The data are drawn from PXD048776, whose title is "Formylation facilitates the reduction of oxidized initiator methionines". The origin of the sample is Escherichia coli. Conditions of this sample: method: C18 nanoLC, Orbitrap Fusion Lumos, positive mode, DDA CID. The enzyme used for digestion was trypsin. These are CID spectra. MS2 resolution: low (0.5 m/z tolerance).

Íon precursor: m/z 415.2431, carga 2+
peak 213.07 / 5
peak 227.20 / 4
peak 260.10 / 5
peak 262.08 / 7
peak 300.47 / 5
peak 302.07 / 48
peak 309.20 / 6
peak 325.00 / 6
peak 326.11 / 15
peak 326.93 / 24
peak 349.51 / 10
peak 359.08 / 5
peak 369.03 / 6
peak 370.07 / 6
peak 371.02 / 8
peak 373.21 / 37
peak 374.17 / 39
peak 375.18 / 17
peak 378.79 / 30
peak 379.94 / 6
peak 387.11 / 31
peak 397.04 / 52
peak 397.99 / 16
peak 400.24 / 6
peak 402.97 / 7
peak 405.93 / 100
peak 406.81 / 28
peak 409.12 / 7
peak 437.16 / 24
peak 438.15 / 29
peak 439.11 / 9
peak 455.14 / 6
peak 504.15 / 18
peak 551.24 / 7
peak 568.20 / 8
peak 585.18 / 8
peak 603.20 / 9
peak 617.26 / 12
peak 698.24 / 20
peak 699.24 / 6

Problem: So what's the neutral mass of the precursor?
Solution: From (m/z − 1.00728) × 2 we get 828.472 Da.

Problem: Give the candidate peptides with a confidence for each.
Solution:
* VLLENNK (prob. 0.85)

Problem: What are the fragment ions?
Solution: [(213.07, "b(2)"), (326.11, "b(3)"), (405.93, "precursor-H2O++"), (437.16, "b(4)-H2O"), (455.14, "b(4)"), (504.15, "y(4)"), (551.24, "b(5)-H2O"), (617.26, "y(5)")]

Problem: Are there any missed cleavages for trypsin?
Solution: None present.

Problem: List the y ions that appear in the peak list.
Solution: y4 and y5.

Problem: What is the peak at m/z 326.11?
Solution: m/z 326.11 = b(3); the first 3 residues (VLL), charge 1+.